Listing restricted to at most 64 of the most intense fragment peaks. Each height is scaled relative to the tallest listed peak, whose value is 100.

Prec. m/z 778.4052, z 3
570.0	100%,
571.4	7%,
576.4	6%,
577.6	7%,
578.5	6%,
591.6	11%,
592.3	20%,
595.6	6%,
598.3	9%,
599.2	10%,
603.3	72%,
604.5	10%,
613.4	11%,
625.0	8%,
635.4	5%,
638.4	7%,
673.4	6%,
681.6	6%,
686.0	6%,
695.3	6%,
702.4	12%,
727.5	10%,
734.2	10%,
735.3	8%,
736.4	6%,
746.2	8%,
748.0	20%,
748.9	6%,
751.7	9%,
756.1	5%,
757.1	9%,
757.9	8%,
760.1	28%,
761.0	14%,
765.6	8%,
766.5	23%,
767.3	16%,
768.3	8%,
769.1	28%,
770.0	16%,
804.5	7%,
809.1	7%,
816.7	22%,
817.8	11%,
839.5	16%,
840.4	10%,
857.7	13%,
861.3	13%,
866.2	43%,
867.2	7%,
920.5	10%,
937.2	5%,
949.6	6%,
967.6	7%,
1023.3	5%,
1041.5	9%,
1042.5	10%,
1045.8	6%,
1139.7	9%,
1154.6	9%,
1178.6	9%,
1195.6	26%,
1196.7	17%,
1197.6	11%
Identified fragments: 603.3 = y5 | 702.4 = y6 +V | 1041.5 = y9 +PEL | 570.0 = y10^2 +P | 748.0 = y13^2 +QNN | 804.5 = y14^2 +L | 861.3 = y15^2 +L | 613.4 = b6 | 839.5 = b8 +LL | 967.6 = b9 +Q | 1195.6 = b11 +NN | 598.3 = b11^2 | 695.3 = b13^2 +PP | 760.1 = b14^2 +E | 816.7 = b15^2 +L | 866.2 = b16^2 +V | 604.5 = y5 13C | 840.4 = b8 13C | 1196.7 = b11 13C
Matches:
1. LIGEAELLQNNPPELVPSEDR [0.90]
Mods: none
Chemical formula: C101H165N27O36
Calculated monoisotopic mass: 2332.1911 Da
Share of listed intensity explained: 51%
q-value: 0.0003
Protein: Acetylornithine deacetylase (KP509_16G001800, A0A8T2SXP1)
Location: 20-40
Species: Ceratopteris richardii

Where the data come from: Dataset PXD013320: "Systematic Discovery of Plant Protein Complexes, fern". Material from Ceratopteris richardii was analysed. The enzyme used for digestion was trypsin. Run on Orbitrap Fusion. Fragment tolerance: 0.5 m/z.